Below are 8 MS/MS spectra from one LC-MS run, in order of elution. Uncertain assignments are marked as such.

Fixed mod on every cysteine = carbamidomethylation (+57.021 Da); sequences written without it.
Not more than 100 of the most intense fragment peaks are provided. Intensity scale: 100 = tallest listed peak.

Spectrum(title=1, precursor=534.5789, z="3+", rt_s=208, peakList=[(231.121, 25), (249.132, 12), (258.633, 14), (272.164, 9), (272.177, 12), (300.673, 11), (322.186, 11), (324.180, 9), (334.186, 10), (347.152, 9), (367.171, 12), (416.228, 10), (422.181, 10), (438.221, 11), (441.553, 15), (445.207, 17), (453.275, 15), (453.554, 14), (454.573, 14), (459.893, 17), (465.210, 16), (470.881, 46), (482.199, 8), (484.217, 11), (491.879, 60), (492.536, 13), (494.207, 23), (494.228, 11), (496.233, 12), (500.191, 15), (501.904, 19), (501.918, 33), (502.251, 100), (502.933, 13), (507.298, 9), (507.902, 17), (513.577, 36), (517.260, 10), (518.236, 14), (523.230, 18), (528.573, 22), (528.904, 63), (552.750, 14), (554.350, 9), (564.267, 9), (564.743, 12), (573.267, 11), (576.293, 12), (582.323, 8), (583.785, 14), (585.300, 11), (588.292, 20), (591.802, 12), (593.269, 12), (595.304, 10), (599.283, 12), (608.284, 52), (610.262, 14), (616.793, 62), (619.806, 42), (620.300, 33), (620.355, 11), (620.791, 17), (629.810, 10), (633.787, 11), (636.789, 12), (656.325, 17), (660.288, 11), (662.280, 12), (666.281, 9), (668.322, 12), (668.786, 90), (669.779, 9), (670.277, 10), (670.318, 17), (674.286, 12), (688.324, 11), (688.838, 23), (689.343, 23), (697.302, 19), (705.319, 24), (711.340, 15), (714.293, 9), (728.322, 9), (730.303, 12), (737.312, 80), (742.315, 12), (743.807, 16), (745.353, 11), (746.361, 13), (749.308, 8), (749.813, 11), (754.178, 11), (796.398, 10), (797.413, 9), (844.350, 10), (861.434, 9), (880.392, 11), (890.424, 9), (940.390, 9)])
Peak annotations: 668.79 [y11(2+)], 737.31 [y12(2+)], 528.90 [precursor-NH3(3+)], 616.79 [b11-H3PO4(2+)], 491.88 [y12(3+)], 619.81 [y11-H3PO4(2+)], 501.92 [precursor-H3PO4(3+)], 705.32 [b12-H2O(2+)], 528.57 [precursor-H2O(3+)], 518.24 [b9(2+)], 636.79 [y11-CH4SO(2+)], 249.13 [b2-NH3], 573.27 [b10-H2O(2+)], 688.32 [y12-H3PO4(2+)], 322.19 [LAH internal], 660.29 [y11-NH3(2+)], 745.35 [y6-H3PO4], 422.18 [y6(2+)], 728.32 [y12-H2O(2+)], 714.29 [y5], 507.30 [b5]
Best match: KHGLAHDEM[Oxidation]KS[Phospho]PR
How sure: near certain
Species: Homo sapiens

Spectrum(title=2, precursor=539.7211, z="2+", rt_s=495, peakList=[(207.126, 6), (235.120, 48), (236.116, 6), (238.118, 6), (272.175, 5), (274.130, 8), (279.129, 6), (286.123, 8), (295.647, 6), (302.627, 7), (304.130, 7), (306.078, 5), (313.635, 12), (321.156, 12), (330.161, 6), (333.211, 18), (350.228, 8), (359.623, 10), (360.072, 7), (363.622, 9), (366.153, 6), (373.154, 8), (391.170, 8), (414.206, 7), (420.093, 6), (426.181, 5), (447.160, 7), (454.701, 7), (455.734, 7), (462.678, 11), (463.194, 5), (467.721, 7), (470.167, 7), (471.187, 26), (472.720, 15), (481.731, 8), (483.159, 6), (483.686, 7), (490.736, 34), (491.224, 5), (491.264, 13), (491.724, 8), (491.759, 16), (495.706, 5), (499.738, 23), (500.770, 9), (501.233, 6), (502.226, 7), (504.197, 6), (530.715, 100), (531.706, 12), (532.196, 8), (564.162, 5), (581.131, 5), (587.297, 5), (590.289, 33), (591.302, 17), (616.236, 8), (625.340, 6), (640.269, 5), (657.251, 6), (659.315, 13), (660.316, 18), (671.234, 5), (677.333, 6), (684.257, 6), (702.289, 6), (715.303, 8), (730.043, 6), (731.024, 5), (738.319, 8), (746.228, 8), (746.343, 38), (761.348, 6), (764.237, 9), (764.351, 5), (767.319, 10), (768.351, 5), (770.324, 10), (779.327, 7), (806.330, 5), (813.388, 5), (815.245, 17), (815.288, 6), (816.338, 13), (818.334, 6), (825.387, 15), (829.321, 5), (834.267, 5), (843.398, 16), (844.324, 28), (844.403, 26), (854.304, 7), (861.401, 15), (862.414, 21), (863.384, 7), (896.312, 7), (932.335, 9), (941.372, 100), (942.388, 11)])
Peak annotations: 530.72 [precursor-H2O(2+)], 941.37 [y8], 235.12 [b2], 746.34 [y7-H3PO4], 490.74 [precursor-H3PO4(2+)], 590.29 [y5], 844.32 [y7], 471.19 [y8(2+)], 333.21 [y3], 815.25 [b7-H2O], 843.40 [y8-H3PO4], 659.32 [y6-H3PO4], 462.68 [y8-NH3(2+)], 932.34 [b8], 391.17 [b4-H3PO4], 746.23 [b6], 295.65 [y5(2+)], 330.16 [y6-H3PO4(2+)], 207.13 [a2], 238.12 [y4-H2O(2+)]
Best match: HPSS[Phospho]PCSVK
How sure: very likely
Could also be: HPS[Phospho]SPCSVK [long shot]
Species: Homo sapiens

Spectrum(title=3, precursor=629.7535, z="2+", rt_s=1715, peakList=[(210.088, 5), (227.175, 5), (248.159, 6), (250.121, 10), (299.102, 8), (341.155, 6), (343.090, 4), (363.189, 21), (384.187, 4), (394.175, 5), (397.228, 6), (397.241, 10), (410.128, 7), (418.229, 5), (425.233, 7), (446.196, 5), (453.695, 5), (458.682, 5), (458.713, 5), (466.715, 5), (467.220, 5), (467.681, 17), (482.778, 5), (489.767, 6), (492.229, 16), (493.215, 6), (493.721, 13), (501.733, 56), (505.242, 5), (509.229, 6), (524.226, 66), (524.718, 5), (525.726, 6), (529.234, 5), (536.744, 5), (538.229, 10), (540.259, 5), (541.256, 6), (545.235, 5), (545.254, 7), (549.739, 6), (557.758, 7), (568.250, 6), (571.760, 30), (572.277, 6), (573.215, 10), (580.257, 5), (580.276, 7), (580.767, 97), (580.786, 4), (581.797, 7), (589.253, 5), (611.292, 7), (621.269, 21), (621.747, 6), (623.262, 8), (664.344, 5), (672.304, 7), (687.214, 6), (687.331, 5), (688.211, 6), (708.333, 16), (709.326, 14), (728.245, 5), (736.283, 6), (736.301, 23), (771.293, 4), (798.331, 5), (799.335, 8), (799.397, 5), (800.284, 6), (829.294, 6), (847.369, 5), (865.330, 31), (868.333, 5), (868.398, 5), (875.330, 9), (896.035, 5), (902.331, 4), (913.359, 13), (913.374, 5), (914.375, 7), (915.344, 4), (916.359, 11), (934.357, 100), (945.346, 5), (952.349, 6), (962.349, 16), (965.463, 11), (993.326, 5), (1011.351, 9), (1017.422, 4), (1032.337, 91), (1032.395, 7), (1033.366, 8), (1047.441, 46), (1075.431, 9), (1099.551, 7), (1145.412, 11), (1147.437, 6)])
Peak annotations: 580.77 [precursor-H3PO4(2+)], 524.23 [y9-H3PO4(2+)], 1047.44 [y9-H3PO4], 363.19 [y3], 1145.41 [y9], 573.22 [y9(2+)], 1011.35 [b8], 410.13 [b3], 248.16 [y2], 913.37 [b8-H3PO4], 993.33 [b8-H2O]
Best match: IS[Phospho]EEDELDTK
How sure: very likely
Species: Homo sapiens

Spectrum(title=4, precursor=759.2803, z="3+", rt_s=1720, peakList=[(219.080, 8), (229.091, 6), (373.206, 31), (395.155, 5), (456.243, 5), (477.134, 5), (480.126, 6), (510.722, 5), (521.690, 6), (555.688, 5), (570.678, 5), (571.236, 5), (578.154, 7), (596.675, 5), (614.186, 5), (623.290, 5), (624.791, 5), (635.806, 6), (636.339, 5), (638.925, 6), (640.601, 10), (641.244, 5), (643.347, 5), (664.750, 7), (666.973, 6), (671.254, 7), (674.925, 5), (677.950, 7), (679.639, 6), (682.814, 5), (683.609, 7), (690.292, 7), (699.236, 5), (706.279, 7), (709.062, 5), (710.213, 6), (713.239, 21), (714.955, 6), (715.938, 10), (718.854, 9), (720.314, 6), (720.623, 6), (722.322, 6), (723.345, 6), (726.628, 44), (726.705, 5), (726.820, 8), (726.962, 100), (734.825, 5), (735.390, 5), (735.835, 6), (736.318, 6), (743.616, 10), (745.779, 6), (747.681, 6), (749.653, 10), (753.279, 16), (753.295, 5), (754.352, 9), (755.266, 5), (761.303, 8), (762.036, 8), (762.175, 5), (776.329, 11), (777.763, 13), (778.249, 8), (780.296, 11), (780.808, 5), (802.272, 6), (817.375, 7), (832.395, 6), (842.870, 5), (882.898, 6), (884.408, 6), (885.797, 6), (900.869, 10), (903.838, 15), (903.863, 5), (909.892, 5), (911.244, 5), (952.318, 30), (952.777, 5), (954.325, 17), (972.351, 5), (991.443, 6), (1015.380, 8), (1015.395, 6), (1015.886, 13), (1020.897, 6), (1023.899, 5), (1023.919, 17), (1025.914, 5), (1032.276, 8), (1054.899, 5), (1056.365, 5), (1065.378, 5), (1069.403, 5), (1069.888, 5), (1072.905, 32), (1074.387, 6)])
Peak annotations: 726.96 [precursor-H3PO4(3+) iso1], 726.63 [precursor-H3PO4(3+)], 1072.91 [y18(2+)], 373.21 [y3], 952.32 [b16(2+)], 713.24 [b12(2+)], 1023.92 [y18-H3PO4(2+)], 753.28 [precursor-H2O(3+)], 777.76 [b13(2+)], 219.08 [a2], 1015.40 [y17(2+)], 638.93 [y16(3+)], 722.32 [y6], 885.80 [b15-H2O(2+)], 1065.38 [b18(2+)], 1056.37 [b18-H2O(2+)], 682.81 [y12-H3PO4(2+)], 477.13 [b4]
Best match: MDDDSYSHHS[Phospho]GLEYADPEK
How sure: toss-up
Could also be: MDDDSY[Phospho]SHHSGLEYADPEK [long shot]; MDDDSYS[Phospho]HHSGLEYADPEK [long shot]; MDDDS[Phospho]YSHHSGLEYADPEK [long shot]
Species: Homo sapiens

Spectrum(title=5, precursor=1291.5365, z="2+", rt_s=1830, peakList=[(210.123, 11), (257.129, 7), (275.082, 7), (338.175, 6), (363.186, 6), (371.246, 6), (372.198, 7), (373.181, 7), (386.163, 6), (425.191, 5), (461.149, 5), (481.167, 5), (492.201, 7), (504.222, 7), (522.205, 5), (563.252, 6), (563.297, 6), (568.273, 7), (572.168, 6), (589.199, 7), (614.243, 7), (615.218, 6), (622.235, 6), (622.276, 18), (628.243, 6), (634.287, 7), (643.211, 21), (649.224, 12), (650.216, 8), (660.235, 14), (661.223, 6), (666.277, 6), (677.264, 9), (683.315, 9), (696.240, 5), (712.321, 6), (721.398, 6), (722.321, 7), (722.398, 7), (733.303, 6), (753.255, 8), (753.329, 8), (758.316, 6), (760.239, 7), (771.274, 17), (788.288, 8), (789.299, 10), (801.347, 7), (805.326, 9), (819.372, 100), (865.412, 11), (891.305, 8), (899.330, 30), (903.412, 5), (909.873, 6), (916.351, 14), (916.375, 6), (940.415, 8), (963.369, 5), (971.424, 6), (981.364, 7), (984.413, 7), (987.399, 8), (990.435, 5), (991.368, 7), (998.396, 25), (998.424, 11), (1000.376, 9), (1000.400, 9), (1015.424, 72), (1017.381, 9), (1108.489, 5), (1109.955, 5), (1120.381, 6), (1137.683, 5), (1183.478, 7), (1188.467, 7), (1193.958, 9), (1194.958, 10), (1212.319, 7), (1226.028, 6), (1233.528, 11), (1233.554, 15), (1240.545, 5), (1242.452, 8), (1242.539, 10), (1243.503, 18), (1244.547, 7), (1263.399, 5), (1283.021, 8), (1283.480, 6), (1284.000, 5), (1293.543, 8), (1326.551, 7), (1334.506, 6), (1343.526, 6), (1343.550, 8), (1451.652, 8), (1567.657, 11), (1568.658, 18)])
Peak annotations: 819.37 [y7], 1015.42 [b9], 899.33 [b8-NH3], 998.40 [b9-NH3], 643.21 [b6-NH3], 1568.66 [y15 iso1], 771.27 [b7-NH3], 660.24 [b6], 916.35 [b8], 1567.66 [y15], 1242.54 [precursor-H3PO4(2+)], 1000.40 [y8], 788.29 [b7], 1283.02 [precursor-NH3(2+)], 722.32 [y6], 1188.47 [y10], 1244.55 [y12-H3PO4], 589.20 [b5], 371.25 [y3], 721.40 [y7-H3PO4], 572.17 [b5-NH3], 1240.55 [b12]
Best match: QENCGAQQVPAGPGTST[Phospho]PPSS[Phospho]PVR
How sure: toss-up
Could also be: QENCGAQQVPAGPGTST[Phospho]PPS[Phospho]SPVR [long shot]; QENCGAQQVPAGPGTS[Phospho]TPPSS[Phospho]PVR [long shot]; QENCGAQQVPAGPGT[Phospho]STPPSS[Phospho]PVR [long shot]
Species: Homo sapiens

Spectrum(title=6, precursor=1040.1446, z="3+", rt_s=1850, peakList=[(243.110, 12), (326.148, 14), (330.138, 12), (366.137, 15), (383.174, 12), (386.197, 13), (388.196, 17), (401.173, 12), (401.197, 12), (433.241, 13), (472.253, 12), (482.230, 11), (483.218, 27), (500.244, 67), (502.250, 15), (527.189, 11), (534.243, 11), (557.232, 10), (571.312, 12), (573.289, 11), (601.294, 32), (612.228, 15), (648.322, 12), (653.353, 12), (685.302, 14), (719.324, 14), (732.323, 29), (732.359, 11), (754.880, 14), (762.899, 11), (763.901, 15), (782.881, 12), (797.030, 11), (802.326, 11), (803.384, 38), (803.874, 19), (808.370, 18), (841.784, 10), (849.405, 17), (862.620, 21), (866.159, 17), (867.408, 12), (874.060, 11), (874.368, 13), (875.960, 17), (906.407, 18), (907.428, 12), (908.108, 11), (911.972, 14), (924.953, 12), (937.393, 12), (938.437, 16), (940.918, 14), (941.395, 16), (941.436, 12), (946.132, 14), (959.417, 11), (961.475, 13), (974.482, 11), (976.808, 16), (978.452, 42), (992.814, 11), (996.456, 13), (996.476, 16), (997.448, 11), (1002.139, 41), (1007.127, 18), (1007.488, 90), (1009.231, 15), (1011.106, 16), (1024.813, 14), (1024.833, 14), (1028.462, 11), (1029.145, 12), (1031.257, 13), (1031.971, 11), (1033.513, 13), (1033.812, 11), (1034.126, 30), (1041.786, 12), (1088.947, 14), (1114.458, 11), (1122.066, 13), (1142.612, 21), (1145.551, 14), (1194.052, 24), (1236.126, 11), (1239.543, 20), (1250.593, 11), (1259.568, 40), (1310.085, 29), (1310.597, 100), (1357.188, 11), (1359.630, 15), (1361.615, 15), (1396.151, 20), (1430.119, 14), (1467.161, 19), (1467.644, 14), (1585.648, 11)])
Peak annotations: 1007.49 [precursor-H3PO4(3+)], 500.24 [b6], 978.45 [y27(3+)], 1259.57 [y22(2+)], 803.38 [y14(2+)], 601.29 [b7], 1034.13 [precursor-H2O(3+)], 1310.09 [y23(2+)], 732.32 [b8], 483.22 [b6-NH3], 1194.05 [y21(2+)], 1467.16 [y27(2+)], 1359.63 [y24(2+)], 1430.12 [y26-NH3(2+)], 719.32 [y12(2+)], 383.17 [b5-H2O], 571.31 [y10(2+)], 243.11 [b3], 401.17 [b5], 472.25 [a6], 330.14 [b4], 482.23 [b6-H2O], 802.33 [b9-NH3]
Best match: NAGSAVTMSDEHANKPAES[Phospho]PTSVLEKPDR
How sure: very likely
Species: Homo sapiens

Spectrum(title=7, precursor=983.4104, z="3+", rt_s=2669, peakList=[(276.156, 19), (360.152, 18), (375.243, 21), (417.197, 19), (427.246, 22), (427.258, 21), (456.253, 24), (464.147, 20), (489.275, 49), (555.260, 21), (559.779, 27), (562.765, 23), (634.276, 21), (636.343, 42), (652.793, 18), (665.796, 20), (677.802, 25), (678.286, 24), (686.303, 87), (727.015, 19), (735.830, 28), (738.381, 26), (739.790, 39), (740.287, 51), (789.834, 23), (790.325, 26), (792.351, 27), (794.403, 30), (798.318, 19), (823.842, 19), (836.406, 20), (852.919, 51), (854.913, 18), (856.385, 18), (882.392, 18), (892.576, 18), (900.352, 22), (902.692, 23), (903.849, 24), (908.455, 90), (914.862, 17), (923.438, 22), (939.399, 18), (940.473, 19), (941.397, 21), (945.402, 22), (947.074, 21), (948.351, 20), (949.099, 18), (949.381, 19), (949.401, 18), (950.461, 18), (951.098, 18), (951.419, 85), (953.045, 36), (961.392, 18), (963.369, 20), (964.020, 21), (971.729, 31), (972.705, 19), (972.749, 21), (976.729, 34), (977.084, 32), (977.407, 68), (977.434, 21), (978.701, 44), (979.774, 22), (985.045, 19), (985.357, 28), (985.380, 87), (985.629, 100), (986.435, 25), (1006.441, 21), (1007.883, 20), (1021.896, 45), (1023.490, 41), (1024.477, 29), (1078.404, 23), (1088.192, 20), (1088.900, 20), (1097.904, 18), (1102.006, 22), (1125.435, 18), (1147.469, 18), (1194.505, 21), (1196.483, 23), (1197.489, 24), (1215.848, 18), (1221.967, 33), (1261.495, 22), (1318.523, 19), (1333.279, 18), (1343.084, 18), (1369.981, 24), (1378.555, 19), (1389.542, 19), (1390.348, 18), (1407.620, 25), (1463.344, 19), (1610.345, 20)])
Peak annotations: 908.46 [y8], 686.30 [y12(2+)], 977.41 [precursor-H2O(3+)], 740.29 [b13(2+) iso1], 489.28 [y4], 636.34 [y5], 1023.49 [y9], 739.79 [b13(2+)], 1221.97 [b22-NH3(2+)], 794.40 [y7], 735.83 [y13(2+)], 903.85 [b16-H2O(2+)], 562.77 [y10(2+)], 1261.50 [y22(2+)], 427.26 [b4], 634.28 [y11-NH3(2+)], 1006.44 [y9-NH3], 963.37 [b17(2+)], 823.84 [b15-H2O(2+)], 1378.56 [b25-H2O(2+)], 1097.90 [b20-NH3(2+)]
Best match: ELAITDS[Phospho]EHSDAEVSCTDNGTFNLSR
How sure: toss-up
Could also be: ELAITDSEHS[Phospho]DAEVSCTDNGTFNLSR [long shot]; ELAIT[Phospho]DSEHSDAEVSCTDNGTFNLSR [long shot]
Species: Homo sapiens

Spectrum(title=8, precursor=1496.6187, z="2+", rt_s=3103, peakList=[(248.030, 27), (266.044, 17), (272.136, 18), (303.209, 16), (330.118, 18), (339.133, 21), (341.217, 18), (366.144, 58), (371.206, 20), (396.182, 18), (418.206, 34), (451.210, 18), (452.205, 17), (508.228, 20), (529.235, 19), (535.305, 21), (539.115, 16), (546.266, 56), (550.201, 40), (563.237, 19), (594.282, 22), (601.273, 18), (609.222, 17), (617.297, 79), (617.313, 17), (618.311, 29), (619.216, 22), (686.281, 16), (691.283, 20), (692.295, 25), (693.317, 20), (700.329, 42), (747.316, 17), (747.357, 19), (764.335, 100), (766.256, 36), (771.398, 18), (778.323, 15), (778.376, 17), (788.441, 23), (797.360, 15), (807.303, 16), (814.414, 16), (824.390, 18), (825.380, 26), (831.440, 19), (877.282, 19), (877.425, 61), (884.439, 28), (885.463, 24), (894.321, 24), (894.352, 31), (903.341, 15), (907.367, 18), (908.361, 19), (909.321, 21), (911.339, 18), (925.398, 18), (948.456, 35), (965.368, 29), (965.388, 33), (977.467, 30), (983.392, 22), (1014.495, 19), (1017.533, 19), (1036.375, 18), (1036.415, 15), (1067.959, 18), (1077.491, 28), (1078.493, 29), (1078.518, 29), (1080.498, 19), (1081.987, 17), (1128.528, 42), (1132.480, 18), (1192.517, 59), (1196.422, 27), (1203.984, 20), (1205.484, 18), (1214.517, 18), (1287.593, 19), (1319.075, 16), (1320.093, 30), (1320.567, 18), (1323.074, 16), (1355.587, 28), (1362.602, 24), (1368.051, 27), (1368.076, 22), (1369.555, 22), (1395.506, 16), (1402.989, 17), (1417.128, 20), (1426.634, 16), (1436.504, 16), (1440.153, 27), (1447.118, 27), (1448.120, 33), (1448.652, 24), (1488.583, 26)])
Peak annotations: 764.34 [y6], 617.30 [y5], 877.43 [y7], 1192.52 [y10], 546.27 [y4], 1128.53 [y10-CH4SO], 948.46 [y8], 418.21 [y3], 1078.49 [y9 iso1], 1077.49 [y9], 1355.59 [y11], 894.32 [b8], 1368.08 [y24(2+)], 594.28 [b6-H3PO4], 877.28 [b8-NH3], 529.24 [y4-NH3], 272.14 [y2-H2O], 451.21 [b4-NH3], 925.40 [b9-H3PO4], 747.32 [y6-NH3], 1319.08 [y24-H3PO4(2+)], 1436.50 [b13-NH3], 807.30 [b7], 1426.63 [y12]
Best match: QEPLGS[Phospho]DSEGVNCLAYDEAIM[Oxidation]AQQDR
How sure: likely
Could also be: QEPLGSDS[Phospho]EGVNCLAYDEAIM[Oxidation]AQQDR [long shot]
Species: Homo sapiens

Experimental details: The sample originates from Homo sapiens. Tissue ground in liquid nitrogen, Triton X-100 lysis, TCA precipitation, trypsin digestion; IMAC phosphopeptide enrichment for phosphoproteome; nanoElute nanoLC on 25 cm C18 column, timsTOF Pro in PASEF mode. Digest: trypsin.